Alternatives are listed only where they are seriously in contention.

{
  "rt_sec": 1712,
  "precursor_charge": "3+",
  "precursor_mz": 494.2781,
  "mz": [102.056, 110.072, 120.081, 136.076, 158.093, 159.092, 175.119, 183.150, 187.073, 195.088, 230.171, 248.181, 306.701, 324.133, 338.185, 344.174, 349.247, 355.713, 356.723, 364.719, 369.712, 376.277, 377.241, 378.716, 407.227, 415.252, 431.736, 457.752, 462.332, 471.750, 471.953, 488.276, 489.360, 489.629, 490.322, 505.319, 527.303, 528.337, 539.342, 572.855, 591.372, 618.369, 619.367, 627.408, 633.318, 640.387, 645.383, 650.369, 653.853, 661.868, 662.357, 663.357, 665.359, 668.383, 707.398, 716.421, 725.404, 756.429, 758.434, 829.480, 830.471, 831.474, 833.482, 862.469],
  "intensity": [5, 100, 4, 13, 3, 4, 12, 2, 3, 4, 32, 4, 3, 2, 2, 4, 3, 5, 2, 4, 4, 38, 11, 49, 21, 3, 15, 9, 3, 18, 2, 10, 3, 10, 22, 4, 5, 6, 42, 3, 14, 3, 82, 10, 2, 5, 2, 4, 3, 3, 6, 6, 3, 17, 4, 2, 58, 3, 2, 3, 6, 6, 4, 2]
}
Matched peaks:
* 376.277 = y1 +K(tmt)
* 539.342 = y2 +Y
* 668.383 = y3 +E
* 725.404 = y4 +G
* 862.469 = y5 +H
* 431.736 = y5^2
* 377.241 = b1 +(tmt)-F
* 490.322 = b2 +L
* 619.367 = b3 +E
* 756.429 = b4 +H
* 378.716 = b4^2
* 407.227 = b5^2 +G
* 471.750 = b6^2 +E
* 650.369 = y3-H2O
* 707.398 = y4-H2O
* 369.712 = b4-H2O^2
* 349.247 = a1
* 462.332 = a2
* 591.372 = a3
* 488.276 = precursor-H2O^3
* 187.073 = GE internal
* 195.088 = HG internal
* 324.133 = EHG internal
* 102.056 = imm E
* 110.072 = imm H
* 120.081 = imm F
* 136.076 = imm Y
* 230.171 = tag ion
Sequence: (tmt)-FLEHGEYK(tmt) 99%
Chemical formula: C64[13C]8H107N13[15N]2O18; Calculated monoisotopic mass: 1479.8128 Da; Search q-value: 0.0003; Protein match: MAGUK p55 subfamily member 3 (Mpp3, O88910); Protein's organism: Mus musculus; Precursor neutral mass: 1479.812 Da

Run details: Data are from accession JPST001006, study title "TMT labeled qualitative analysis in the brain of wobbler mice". Organism of origin: Mus musculus. Cleavage enzyme: trypsin. Source instrument: Q Exactive.